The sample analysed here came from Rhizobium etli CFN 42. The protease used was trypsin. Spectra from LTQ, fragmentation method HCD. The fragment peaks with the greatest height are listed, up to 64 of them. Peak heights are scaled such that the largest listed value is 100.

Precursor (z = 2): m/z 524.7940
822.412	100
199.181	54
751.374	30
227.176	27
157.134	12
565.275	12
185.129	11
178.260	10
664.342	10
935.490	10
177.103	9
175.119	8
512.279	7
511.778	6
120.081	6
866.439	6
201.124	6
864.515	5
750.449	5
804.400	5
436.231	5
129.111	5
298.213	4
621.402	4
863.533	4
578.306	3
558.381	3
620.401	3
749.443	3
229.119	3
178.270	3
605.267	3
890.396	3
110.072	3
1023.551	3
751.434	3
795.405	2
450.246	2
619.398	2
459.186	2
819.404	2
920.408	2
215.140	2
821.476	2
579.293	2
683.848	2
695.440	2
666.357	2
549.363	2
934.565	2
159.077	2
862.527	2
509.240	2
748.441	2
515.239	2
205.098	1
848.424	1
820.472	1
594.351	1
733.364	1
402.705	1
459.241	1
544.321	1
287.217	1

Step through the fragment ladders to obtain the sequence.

Precursor m/z 524.7940 at 2+ works out to 1047.573 Da neutral mass.

Start at 19.018 (water plus a proton) and follow the y series from the C-terminus:
y1 175.119: +156.101 = R
y3 436.231: +261.112 = tentatively F + N, order unknown
y4 565.275: +129.044 = E
y5 664.342: +99.067 = V
y6 751.374: +87.032 = S
y7 822.412: +71.038 = A
y8 935.490: +113.078 = L/I
Mass difference, last y ion to MH+: 113.09 = L/I

b ladder from the N-terminus, baseline proton = 1.007:
b2 227.176: +226.169 = tentatively L/I + L/I
b3 298.213: +71.037 = A

Result: LLASVE(261.112 Da)R, incomplete where a mass is shown. L = Leu or Ile.

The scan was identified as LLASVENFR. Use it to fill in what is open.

NF accounts for the 261.112 gap (calc. 261.111).
Calculated mass 1047.571 Da; observed 1047.573 Da.

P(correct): 0.99
Fragment annotation: 120.081 -> F immonium; 157.134 -> int(LA-CO); 159.077 -> int(AS); 175.119 -> y1; 185.129 -> int(LA); 199.181 -> a2; 201.124 -> int(VE-CO); 227.176 -> b2; 229.119 -> int(VE); 298.213 -> b3; 402.705 -> y7-H2O++; 436.231 -> y3; 565.275 -> y4; 664.342 -> y5; 733.364 -> y6-H2O; 751.374 -> y6; 804.400 -> y7-H2O; 822.412 -> y7; 935.490 -> y8